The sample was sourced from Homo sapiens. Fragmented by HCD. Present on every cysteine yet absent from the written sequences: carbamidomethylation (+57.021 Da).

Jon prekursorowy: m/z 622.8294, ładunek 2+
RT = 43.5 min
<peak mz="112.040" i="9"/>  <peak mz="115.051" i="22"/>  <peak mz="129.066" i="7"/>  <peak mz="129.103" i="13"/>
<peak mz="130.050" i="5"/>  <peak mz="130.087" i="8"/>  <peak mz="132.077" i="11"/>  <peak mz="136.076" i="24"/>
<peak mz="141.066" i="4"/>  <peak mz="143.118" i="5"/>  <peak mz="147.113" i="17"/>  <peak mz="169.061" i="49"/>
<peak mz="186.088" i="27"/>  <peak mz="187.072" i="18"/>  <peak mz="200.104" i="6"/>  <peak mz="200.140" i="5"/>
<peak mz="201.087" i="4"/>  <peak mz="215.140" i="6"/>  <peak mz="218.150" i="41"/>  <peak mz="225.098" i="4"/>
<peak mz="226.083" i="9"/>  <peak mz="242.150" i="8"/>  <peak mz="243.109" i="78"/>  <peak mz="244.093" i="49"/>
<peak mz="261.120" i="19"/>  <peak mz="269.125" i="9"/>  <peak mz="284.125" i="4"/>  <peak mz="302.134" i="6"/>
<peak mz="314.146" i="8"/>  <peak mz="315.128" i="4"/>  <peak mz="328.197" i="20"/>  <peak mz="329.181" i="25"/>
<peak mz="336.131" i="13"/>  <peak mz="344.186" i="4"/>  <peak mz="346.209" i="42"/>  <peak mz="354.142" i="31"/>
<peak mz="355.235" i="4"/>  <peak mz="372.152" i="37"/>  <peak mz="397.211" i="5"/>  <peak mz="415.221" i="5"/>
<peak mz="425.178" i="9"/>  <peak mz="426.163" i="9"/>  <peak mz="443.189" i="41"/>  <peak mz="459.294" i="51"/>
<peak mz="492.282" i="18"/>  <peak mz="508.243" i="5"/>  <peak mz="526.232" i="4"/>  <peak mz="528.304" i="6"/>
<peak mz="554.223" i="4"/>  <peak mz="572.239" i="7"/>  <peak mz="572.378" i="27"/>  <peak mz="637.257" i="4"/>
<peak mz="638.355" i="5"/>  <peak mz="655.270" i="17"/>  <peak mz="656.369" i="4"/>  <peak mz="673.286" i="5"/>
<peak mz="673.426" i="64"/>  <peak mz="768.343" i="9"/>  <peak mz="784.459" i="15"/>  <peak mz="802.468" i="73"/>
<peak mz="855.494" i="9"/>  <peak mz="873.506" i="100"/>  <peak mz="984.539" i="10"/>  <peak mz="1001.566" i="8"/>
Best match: [Acetyl]-SGGQAETLLQAK (confidence 99%)
Chemical formula: C52H89N15O20
Theoretical neutral mass: 1243.6408 Da
Precursor mass error: +2.7 ppm
Explained intensity: 86%
Cleavages seen: 11 of 11
Organism: Homo sapiens
Measured neutral mass: 1243.644 Da
Residues the ladder does not order: none
Peak identities: int GG 115.051 | y1-18 129.103 | b1 130.050 | y1-17 130.087 | y1 147.113 | b2-18 169.061 | int GQ 186.088 | b2 187.072 | int QA 200.104 | y2-18 200.140 | int AE 201.087 | int TL 215.140 | y2 218.150 | b3-18 226.083 | int LQ 242.150 | int GGQ 243.109 | b3 244.093 | int AET-18 284.125 | int AET 302.134 | int GGQA 314.146 | y3-18 328.197 | y3-17 329.181 | y3 346.209 | b4-18 354.142 | int LLQ 355.235 | b4 372.152 | int AETL 415.221 | b5-18 425.178 | b5-17 426.163 | b5 443.189 | y4 459.294 | y9-18^2 492.282 | b6-18 554.223 | y5 572.378 | b7-18 655.270 | b7 673.286 | y6 673.426 | y7-18 784.459 | y7 802.468 | y8-18 855.494 | y8 873.506 | y9-17 984.539 | y9 1001.566